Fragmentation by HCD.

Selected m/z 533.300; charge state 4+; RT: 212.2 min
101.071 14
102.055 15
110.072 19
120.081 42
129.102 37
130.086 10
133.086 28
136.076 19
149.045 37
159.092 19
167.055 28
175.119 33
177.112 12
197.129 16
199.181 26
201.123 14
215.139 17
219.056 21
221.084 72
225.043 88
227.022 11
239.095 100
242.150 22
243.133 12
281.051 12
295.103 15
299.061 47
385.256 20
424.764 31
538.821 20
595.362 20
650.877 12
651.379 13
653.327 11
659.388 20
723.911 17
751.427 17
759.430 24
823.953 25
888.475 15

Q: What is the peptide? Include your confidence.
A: GALLEEAEQLLDRGIHPIR
Confidence: high, 99%

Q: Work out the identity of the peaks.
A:
y1 175.119
y3 385.256
y7^2 424.764
y9^2 538.821
y10^2 595.362
y11^2 659.388
y12^2 723.911
y13^2 759.430
y14^2 823.953
y15^2 888.475
b3 242.150
y11-NH3^2 650.877
a2 101.071
imm(E) 102.055
imm(H) 110.072
y11-NH3^2+i 651.379

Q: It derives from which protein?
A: T-complex protein 1 subunit epsilon (CCT5, P48643), residues 114 to 132.

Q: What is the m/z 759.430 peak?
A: The identity of the m/z 759.430 peak is y13^2: the last 13 residues (AEQLLDRGIHPIR), charge 2+.